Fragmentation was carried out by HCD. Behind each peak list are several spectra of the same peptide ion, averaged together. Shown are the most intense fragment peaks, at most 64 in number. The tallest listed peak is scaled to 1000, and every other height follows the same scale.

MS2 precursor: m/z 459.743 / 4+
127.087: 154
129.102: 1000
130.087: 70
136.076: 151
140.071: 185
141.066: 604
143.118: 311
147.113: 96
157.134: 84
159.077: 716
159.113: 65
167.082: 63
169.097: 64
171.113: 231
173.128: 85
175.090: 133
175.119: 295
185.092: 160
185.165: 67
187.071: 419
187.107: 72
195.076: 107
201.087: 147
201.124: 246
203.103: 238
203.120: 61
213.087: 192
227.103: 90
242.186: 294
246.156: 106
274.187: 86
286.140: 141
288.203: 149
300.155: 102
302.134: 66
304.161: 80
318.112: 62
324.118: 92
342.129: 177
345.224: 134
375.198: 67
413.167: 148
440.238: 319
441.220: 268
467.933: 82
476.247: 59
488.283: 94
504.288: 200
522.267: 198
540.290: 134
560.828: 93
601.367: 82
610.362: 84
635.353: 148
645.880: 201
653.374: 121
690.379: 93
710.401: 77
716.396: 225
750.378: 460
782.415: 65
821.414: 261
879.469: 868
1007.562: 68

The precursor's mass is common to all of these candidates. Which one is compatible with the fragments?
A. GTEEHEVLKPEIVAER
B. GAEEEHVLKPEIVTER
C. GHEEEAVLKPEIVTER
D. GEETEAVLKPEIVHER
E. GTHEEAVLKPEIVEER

D, i.e. GEETEAVLKPEIVHER.

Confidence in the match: 99%
Annotated peaks: 159.077: a2; 175.119: y1; 187.071: b2; 300.155: EAV internal; 302.134: TEA internal; 304.161: y2; 440.238: y7(2+); 441.220: y3; 504.288: y8(2+); 540.290: y4; 560.828: y9(2+); 610.362: y10(2+); 645.880: y11(2+); 653.374: y5; 710.401: y12(2+); 782.415: y6; 879.469: y7; 1007.562: y8